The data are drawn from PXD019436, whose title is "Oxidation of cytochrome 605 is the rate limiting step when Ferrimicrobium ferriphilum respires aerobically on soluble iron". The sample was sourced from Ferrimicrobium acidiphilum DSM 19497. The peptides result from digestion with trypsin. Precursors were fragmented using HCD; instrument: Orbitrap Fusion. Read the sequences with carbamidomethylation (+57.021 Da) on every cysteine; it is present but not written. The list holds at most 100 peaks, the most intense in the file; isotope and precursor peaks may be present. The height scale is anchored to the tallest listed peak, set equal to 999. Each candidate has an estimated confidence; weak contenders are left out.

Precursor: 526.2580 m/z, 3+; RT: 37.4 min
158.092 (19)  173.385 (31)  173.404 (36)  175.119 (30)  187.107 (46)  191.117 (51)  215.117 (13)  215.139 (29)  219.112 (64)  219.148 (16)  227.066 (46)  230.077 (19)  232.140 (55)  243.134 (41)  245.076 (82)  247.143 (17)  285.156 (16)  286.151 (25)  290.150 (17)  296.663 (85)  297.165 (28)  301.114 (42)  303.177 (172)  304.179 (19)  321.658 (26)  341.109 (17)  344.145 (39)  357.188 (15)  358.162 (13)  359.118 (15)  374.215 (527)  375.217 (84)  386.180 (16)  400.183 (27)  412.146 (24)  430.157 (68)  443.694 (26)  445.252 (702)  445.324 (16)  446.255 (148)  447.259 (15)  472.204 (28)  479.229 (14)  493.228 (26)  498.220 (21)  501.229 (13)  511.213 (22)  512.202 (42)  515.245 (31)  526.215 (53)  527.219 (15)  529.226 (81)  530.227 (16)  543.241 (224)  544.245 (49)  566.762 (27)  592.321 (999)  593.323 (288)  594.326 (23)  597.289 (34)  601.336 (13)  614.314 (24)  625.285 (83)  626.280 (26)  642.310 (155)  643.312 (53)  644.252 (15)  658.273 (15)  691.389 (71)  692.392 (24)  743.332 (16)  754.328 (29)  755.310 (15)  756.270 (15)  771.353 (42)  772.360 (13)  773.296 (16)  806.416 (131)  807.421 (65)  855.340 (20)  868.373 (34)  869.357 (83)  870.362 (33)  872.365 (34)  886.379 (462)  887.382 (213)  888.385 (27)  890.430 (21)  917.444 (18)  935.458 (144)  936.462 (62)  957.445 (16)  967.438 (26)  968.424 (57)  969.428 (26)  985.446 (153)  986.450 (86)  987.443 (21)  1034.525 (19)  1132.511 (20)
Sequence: IEDNAVEDVFAAAGR
Probability: 0.99
Modified residues: none
Elemental formula: C67H105N19O25
Protein's organism: Ferrimicrobium acidiphilum
Fragment matches:
| m/z | ion |
|---|---|
| 175.119 | y1 |
| 232.140 | y2 |
| 303.177 | y3 |
| 374.215 | y4 |
| 445.252 | y5 |
| 592.321 | y6 |
| 296.663 | y6²⁺ |
| 691.389 | y7 |
| 806.416 | y8 |
| 935.458 | y9 |
| 1034.525 | y10 |
| 243.134 | b2 |
| 358.162 | b3 |
| 472.204 | b4 |
| 543.241 | b5 |
| 642.310 | b6 |
| 771.353 | b7 |
| 886.379 | b8 |
| 985.446 | b9 |
| 1132.511 | b10 |
| 158.092 | y1-NH3 |
| 215.117 | y2-NH3 |
| 286.151 | y3-NH3 |
| 357.188 | y4-NH3 |
| 917.444 | y9-H2O |
| 625.285 | b6-NH3 |
| 754.328 | b7-NH3 |
| 868.373 | b8-H2O |
| 869.357 | b8-NH3 |
| 967.438 | b9-H2O |
| 968.424 | b9-NH3 |
| 215.139 | a2 |
| 515.245 | a5 |
| 614.314 | a6 |
| 191.117 | FA-CO internal |
| 219.112 | FA internal |
| 219.148 | VF-CO internal |
| 227.066 | ED-H2O internal |
| 230.077 | DN internal |
| 245.076 | ED internal |
| 247.143 | VF internal |
| 285.156 | NAV internal |
| 290.150 | FAA internal |
| 301.114 | DNA internal |
| 341.109 | EDN-H2O internal |
| 344.145 | VED internal |
| 359.118 | EDN internal |
| 400.183 | DNAV internal |
| 430.157 | EDNA internal |
| 297.165 | y6²⁺ M+1 |
| 304.179 | y3 M+1 |
| 375.217 | y4 M+1 |
| 446.255 | y5 M+1 |
| 447.259 | y5 M+2 |
| 544.245 | b5 M+1 |
| 593.323 | y6 M+1 |
| 594.326 | y6 M+2 |
| 643.312 | b6 M+1 |
| 692.392 | y7 M+1 |
| 772.360 | b7 M+1 |
| 807.421 | y8 M+1 |
| 870.362 | b8-NH3 M+1 |
| 887.382 | b8 M+1 |
| 888.385 | b8 M+2 |
| 936.462 | y9 M+1 |
| 969.428 | b9-NH3 M+1 |
| 986.450 | b9 M+1 |